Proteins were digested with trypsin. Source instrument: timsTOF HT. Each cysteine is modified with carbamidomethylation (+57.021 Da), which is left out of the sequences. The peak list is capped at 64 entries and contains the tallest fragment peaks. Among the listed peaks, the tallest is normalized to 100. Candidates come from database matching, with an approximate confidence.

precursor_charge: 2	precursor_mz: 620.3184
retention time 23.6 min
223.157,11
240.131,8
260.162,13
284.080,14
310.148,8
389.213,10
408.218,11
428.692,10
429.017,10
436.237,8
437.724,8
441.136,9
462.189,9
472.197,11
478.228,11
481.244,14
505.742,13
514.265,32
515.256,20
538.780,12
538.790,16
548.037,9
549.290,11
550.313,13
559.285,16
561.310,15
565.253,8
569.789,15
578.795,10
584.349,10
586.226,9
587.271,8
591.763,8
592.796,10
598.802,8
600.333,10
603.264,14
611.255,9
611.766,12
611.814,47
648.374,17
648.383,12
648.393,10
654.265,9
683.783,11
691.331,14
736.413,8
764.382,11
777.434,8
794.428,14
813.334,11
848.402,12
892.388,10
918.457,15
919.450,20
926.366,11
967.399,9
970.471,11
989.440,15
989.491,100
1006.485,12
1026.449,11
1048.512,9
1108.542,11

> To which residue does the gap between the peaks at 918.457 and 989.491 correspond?
That is a gap of 71.034, so it matches alanine (A) (residue mass 71.037).

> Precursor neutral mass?
It comes to 1238.622 Da, via (m/z − 1.00728) × 2.

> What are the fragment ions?
y6 (691.33), y8 +NL (918.46), y9 +A (989.49), b4 (436.24), b6 +LV (648.38), b7 +E (777.43), b7(2+) (389.21), b9 +ND (1006.49), b8-NH3(2+) (437.72), a2 (223.16), precursor-NH3(2+) (611.81)

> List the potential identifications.
HIANLVENDSK [near certain]

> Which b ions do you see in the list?
b4, b6, b7 and b9.

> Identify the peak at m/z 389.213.
What appears at m/z 389.213 is b7(2+), namely the first 7 residues (HIANLVE), charge 2+.

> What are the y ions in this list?
y6, y8 and y9.